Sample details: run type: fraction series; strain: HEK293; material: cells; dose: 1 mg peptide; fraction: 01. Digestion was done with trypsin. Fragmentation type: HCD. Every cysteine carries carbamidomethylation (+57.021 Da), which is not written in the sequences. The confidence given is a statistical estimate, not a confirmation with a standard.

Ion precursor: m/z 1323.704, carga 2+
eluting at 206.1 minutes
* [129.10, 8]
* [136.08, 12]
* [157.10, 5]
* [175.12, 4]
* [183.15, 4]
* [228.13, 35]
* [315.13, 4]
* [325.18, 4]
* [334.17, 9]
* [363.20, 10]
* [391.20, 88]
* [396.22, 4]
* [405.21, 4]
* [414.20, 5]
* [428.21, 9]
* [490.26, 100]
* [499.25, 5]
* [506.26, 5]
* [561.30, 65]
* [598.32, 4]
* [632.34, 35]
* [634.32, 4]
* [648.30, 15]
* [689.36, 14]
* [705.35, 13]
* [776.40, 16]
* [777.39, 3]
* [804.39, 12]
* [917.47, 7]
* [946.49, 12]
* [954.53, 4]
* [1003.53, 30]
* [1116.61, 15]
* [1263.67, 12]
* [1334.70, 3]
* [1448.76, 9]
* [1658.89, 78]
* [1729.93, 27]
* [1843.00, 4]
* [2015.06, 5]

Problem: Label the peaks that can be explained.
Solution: y4 506.26, y5 +Q 634.32, y6 +A 705.35, y7 +A 776.40, y9 +GL 946.49, y10 +G 1003.53, y11 +I 1116.61, y12 +F 1263.67, y13 +A 1334.70, y14 +N 1448.76, y16 +PI 1658.89, y17 +A 1729.93, y18 +L 1843.00, y20 +GD 2015.06, b1 +(+43.01)-L 157.10, b2 +A 228.13, b3 +Y 391.20, b4 +V 490.26, b5 +A 561.30, b6 +A 632.34, b7 +G 689.36, b8 +D 804.39, b9 +L 917.47, a1 129.10, a3 363.20, int. AAGD 315.13, int. PIN 325.18, int. AYV 334.17, int. APIN 396.22, int. AYVA 405.21, int. AQEV 428.21, Y immonium 136.08

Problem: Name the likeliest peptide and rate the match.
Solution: (+43.01)-LAYVAAGDLAPINAFIGGLAAQEVMK
Estimated probability: 0.90
Next best: none found

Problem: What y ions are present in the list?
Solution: y4, y5, y6, y7, y9, y10, y11, y12, y13, y14, y16, y17, y18 and y20.

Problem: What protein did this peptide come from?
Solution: Ubiquitin-like modifier-activating enzyme 1 (UBA1, P22314), residues 386 to 411.

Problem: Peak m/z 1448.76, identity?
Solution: You are looking at y14 at m/z 1448.76, which corresponds to the last 14 residues (NAFIGGLAAQEVMK), charge 1+.

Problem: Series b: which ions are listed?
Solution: b1, b2, b3, b4, b5, b6, b7, b8 and b9.